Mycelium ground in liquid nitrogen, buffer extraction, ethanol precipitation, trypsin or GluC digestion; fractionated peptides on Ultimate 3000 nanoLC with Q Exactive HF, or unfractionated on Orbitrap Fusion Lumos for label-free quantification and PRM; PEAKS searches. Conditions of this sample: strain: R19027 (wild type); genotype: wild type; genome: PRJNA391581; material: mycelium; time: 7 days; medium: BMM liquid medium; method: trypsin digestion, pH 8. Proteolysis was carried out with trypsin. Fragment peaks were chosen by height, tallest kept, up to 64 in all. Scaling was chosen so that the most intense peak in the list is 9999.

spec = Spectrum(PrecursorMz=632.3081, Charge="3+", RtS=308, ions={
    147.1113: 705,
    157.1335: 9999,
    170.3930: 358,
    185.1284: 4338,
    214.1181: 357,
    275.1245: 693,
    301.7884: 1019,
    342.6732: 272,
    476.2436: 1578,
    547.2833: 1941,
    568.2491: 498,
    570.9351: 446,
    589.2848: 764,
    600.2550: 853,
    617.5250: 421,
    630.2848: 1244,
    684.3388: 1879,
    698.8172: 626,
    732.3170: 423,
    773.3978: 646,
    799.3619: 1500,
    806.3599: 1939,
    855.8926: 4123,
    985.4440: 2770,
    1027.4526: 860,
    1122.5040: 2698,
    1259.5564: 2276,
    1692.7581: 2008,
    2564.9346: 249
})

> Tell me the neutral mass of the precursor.
The neutral mass is 1893.902 Da, from (m/z − 1.00728) × 3.

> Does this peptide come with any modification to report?
None.

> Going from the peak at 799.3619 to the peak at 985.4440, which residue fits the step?
The separation is 186.0821, consistent with tryptophan (W) at residue mass 186.0793.

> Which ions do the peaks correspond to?
a2 = 157.13, b2 = 185.13, y15++ = 855.89, y9 = 985.44, y10 = 1122.50, y11 = 1259.56, y15-H2O = 1692.76, y6 = 547.28, y14++ = 806.36, y7 = 684.34, y5 = 476.24, y8 = 799.36, y11++ = 630.28, y1 = 147.11, int. HH = 275.12, b7 = 773.40, y12++ = 698.82, int. VN = 214.12, y7++ = 342.67

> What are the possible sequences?
- AIVNTHHHWDHAGGNTK	99%